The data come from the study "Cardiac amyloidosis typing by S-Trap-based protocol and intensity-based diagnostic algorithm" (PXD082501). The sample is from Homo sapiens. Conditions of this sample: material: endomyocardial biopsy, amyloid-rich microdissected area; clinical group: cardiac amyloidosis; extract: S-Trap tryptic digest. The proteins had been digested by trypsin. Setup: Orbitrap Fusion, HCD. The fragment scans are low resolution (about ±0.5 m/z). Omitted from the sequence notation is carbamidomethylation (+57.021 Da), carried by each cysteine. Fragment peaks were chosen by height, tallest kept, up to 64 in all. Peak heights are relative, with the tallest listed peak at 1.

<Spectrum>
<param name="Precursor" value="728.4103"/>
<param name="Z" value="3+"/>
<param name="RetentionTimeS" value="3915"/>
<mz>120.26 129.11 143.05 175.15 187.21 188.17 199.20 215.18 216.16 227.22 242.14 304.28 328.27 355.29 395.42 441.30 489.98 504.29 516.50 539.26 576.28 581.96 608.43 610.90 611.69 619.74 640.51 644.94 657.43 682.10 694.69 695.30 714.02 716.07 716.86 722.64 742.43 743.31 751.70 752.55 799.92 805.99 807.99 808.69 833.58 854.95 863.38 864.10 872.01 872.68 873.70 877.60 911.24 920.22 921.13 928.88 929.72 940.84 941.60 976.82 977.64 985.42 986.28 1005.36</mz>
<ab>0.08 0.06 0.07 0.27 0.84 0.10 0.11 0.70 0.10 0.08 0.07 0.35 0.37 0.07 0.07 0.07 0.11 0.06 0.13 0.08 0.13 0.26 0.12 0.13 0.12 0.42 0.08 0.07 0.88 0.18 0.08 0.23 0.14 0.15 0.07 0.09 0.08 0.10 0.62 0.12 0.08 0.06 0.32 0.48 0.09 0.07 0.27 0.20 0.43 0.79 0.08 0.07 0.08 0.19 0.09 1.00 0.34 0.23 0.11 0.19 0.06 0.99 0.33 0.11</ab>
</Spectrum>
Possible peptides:
* TLLLQIAK(me)QELEREAEER (confidence 0.80)
* TLLLQIAKQE(me)LEREAEER (confidence 0.05)
From protein: Troponin I, cardiac muscle (TNNI3, P19429); Position in protein: 51-68; Organism: Homo sapiens; Observed mass: 2182.209 Da
Assignments for the leading candidate: 175.15: y1; 187.21: a2; 215.18: b2; 304.28: y2; 328.27: b3; 395.42: y6(2+); 441.30: b4; 504.29: y4; 516.50: y8(2+); 539.26: y13(3+); 581.96: y14(3+); 619.74: y15(3+); 644.94: y10(2+); 657.43: y16(3+); 716.07: y11(2+); 722.64: p-18(3+); 742.43: y12-18(2+); 751.70: y12(2+); 807.99: y13(2+); 872.01: y14(2+); 877.60: b8-18; 928.88: y15(2+); 940.84: b16(2+); 985.42: y16(2+); 1005.36: b17(2+)